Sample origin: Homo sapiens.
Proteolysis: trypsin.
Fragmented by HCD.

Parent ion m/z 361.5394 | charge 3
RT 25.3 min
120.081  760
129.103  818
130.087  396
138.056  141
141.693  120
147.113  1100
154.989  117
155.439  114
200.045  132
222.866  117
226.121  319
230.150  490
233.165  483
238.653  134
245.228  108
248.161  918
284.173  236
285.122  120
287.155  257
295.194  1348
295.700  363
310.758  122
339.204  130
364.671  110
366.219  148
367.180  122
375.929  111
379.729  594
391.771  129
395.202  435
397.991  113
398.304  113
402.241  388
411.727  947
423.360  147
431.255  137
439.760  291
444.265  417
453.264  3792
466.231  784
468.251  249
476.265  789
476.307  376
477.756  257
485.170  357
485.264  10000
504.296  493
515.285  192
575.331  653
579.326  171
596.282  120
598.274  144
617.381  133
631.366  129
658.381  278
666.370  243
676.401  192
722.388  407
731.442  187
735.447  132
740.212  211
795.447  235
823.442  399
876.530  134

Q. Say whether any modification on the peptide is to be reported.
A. Yes: oxidation on M7.

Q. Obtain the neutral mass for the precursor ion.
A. Computed: 1081.596 Da. Method: (m/z − 1.00728) × 3.

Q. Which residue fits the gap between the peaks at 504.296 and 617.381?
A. The gap comes to 113.085. The residue that fits is leucine or isoleucine (L/I), residue mass 113.084.

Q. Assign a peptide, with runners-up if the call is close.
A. LFRSLAM[Oxidation]TK [99%]

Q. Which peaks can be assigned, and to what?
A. y8^2 485.264; y8-CH4SO^2 453.264; y1 147.113; y7^2 411.727; y2 248.161; y1-H2O 129.103; y8-H2O^2 476.265; y4 466.231; immonium F 120.081; y7-CH4SO^2 379.729; b4 504.296; y2-H2O 230.150; a2 233.165; y3 395.202; y1-NH3 130.087; y5 579.326; b5 617.381